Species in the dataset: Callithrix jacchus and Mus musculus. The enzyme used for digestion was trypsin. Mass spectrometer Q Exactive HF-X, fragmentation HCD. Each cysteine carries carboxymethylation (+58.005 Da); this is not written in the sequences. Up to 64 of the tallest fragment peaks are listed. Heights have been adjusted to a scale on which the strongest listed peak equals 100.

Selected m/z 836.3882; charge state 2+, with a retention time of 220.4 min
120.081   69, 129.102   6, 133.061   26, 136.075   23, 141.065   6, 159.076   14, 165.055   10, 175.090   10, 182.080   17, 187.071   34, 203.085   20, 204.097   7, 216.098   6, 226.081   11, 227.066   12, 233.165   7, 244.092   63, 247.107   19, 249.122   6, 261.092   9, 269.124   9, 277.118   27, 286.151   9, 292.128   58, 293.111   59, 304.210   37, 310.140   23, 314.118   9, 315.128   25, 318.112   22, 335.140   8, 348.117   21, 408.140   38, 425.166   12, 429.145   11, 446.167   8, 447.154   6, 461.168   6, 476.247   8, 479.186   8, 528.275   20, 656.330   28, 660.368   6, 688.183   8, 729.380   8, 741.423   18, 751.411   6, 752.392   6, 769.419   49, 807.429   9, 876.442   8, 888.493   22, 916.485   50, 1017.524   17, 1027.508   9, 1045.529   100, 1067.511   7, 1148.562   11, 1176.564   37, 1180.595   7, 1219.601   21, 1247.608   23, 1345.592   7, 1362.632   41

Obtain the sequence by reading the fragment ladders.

A neutral mass of 1670.762 Da follows from the precursor at m/z 836.3882 with charge 2+.

y series, read from the C-terminus, starting from water plus a proton (19.018):
y1 182.080: +163.062 = Y
y2 310.140: +128.060 = Q
y3 425.166: +115.026 = D
What is left from the last y ion to MH+: 1246.60 = a gap that this step does not resolve

b series (read from the N-terminus; start 1.007, a proton):
b2 286.151: +285.144 = tentatively E + R, or V + W, order unknown
b4 528.275: +242.124 = tentatively E + L/I, or K + N, order unknown
b5 656.330: +128.055 = Q
b6 769.419: +113.089 = L/I
b7 916.485: +147.066 = F
b8 1045.529: +129.044 = E
b9 1176.564: +131.035 = M
b10 1247.608: +71.044 = A
b11 1362.632: +115.024 = D
The whole peptide (MH+ - H2O) lies 291.13 above the last b ion, matching tentatively Q + Y, order unknown

These steps get as far as [285.144][242.124]QLFEMADQY, leaving the gaps open. Read L as L or I.

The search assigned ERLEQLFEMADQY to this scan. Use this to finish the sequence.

The gap of 285.144 is ER, calculated 285.144.
The gap of 242.124 is LE, calculated 242.127.
The peptide's calculated mass is 1670.761 Da.

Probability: 99%
Peak labels: 120.081 -> imm. F, 136.075 -> imm. Y, 159.076 -> internal-AD-CO, 175.090 -> internal-MA-CO, 182.080 -> y_1, 187.071 -> internal-AD, 203.085 -> internal-MA, 216.098 -> internal-DQ-CO, 244.092 -> internal-DQ, 249.122 -> internal-FE-CO, 261.092 -> internal-EM, 269.124 -> b_2-NH3, 277.118 -> internal-FE, 286.151 -> b_2, 292.128 -> y_2-H2O, 293.111 -> y_2-NH3, 310.140 -> y_2, 315.128 -> internal-ADQ, 318.112 -> internal-MAD, 408.140 -> y_3-NH3, 425.166 -> y_3, 446.167 -> internal-MADQ, 447.154 -> internal-EMAD, 528.275 -> b_4, 656.330 -> b_5, 741.423 -> a_6, 751.411 -> b_6-H2O, 752.392 -> b_6-NH3, 769.419 -> b_6, 888.493 -> a_7, 916.485 -> b_7, 1027.508 -> b_8-H2O, 1045.529 -> b_8, 1176.564 -> b_9, 1247.608 -> b_10, 1345.592 -> b_11-NH3, 1362.632 -> b_11